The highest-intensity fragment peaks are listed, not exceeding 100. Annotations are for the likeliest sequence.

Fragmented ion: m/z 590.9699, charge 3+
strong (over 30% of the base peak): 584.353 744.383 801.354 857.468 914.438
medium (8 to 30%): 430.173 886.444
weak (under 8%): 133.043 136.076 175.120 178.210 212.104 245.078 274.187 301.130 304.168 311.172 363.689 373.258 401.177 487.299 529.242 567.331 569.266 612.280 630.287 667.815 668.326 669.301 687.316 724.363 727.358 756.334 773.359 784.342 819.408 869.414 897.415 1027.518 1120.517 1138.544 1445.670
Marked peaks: y1 = 175.120; y2 = 274.187; y3 = 373.258; y4 = 487.299; y5 = 584.353; y6 = 744.383; y7 = 857.468; b2 = 301.130; b3 = 430.173; b4 = 529.242; b5 = 630.287; b6 = 687.316; b7 = 801.354; b7 2+ = 401.177; b8 = 914.438; b9 = 1027.518; y5-NH3 = 567.331; y6-NH3 = 727.358; b5-H2O = 612.280; b6-H2O = 669.301; b8-NH3 = 897.415; a7 = 773.359; a8 = 886.444; PN internal = 212.104; PNV internal = 311.172; Imm-C(cam) = 133.043; Imm-Y = 136.076
Rank 1: YHEVTGNIIC(cam)PNVVR
Chance of being right: 0.99
Runners-up: none
Modifications: carbamidomethylation on C10; Share of listed intensity explained: 91%; Bonds covered: 13 of 14; Residues whose order the peaks leave open: Y1-H2

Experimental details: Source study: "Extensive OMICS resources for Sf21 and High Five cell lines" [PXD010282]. Species in the dataset: Spodoptera frugiperda and Trichoplusia ni. Experimental condition: strain: High Five; material: cells; extract: tryptic peptides, high pH reversed-phase prefractionated; method: MaxQuant Andromeda peak list, HCD FTMS. The sample was digested using trypsin. Fragment m/z values are singly charged equivalents where a charge could be assigned, and as recorded otherwise.